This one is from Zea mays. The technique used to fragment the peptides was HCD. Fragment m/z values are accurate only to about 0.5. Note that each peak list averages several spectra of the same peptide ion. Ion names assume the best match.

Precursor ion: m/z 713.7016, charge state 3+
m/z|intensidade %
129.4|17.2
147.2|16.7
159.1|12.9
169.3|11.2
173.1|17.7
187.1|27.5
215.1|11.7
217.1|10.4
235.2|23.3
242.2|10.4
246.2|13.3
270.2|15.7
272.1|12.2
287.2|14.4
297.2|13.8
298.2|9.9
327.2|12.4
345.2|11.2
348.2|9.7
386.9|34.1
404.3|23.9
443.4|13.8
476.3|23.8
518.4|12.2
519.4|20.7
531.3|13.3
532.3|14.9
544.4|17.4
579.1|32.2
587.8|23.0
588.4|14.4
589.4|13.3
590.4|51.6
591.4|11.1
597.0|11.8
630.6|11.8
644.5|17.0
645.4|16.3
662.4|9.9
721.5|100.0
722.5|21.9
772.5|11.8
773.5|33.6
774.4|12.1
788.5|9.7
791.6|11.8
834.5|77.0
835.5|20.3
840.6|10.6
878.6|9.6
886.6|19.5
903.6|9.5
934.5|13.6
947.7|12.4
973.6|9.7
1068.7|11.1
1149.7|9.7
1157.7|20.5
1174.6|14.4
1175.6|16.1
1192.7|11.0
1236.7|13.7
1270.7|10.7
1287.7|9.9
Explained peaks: 147.2: y1 | 246.2: y2 | 404.3: y4 | 519.4: y5 | 590.4: y6 | 721.5: y7 | 834.5: y8 | 1149.7: y11 | 1236.7: y12 | 662.4: b5 | 1192.7: b10 | 597.0: b10(2+) | 297.2: b2-18 | 531.3: b4-18 | 532.3: b4-17 | 772.5: b6-18 | 773.5: b6-17 | 386.9: b6-18(2+) | 886.6: b7-17 | 973.6: b8-17 | 544.4: b9-18(2+) | 1174.6: b10-18 | 1287.7: b11-18 | 287.2: a2 | 644.5: b11-18(2+) or b5-18 | 947.7: y9 or b17(2+) | 159.1: immonium W | 591.4: y6 M+1 | 722.5: y7 M+1 | 774.4: b6-17 M+1 | 835.5: y8 M+1
Top hit: QWPHIQISDSLIMADSAVK
Est. probability: 99%
Other candidates: none close
Mods: none | Elemental formula: C95H151N25O29S | Bond coverage: 11 of 18 | Residues whose order the peaks leave open: Q1-I5, Q6-I7, D9-S10, S16-A17